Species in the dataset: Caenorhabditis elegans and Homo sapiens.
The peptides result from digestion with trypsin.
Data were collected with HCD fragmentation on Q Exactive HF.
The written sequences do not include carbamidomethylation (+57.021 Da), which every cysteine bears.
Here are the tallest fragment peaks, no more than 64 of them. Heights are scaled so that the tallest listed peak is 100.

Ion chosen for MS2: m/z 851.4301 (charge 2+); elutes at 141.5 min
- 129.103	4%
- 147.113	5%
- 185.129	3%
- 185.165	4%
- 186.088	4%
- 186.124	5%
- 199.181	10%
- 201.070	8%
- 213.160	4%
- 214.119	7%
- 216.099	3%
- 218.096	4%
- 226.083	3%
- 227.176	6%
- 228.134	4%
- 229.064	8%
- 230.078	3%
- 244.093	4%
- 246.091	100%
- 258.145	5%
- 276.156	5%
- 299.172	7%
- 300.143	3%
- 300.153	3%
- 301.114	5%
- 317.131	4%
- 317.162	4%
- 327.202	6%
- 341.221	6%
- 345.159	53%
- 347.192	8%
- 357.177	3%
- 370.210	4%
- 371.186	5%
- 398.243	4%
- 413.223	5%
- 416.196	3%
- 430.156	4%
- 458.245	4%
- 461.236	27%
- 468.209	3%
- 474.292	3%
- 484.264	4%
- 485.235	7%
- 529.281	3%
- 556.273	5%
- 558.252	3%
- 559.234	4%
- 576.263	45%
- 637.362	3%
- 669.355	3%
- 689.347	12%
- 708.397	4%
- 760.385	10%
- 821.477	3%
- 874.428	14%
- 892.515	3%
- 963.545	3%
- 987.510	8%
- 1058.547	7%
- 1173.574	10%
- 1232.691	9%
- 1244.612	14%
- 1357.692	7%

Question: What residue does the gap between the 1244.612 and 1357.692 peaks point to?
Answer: Taking the difference yields 113.080, in agreement with leucine or isoleucine (L/I), residue mass 113.084.

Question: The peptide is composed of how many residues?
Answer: 16 residues long.

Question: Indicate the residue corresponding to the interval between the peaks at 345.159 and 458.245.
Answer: With a residue mass of 113.084, leucine or isoleucine (L/I) matches the gap of 113.086.

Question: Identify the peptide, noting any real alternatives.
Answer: MNVLADALNAIN[Deamidated]NAEK
How sure: 0.95

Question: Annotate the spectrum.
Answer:
129.103  y1-H2O
147.113  y1
185.129  int(LA)
185.165  int(VL-CO)
186.088  int(NA)
186.124  int(NV-CO)
213.160  int(VL)
214.119  int(NV)
218.096  a2
228.134  int(LN)
229.064  b2-NH3
230.078  int(N[Deamidated]N)
246.091  b2
258.145  y2-H2O
276.156  y2
299.172  int(ALN)
300.153  int(LAD)
301.114  int(N[Deamidated]NA)
317.162  a3
327.202  int(NVL)
345.159  b3
347.192  y3
370.210  int(ALNA)
398.243  int(NVLA)
430.156  int(N[Deamidated]NAE)
458.245  b4
461.236  y4
529.281  b5
558.252  y5-H2O
559.234  y5-NH3
576.263  y5
689.347  y6
760.385  y7
874.428  y8
987.510  y9
1058.547  y10
1173.574  y11
1244.612  y12
1357.692  y13

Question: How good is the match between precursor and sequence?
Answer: Calculation gives m/z 851.4274, hence an error of +3.1 ppm.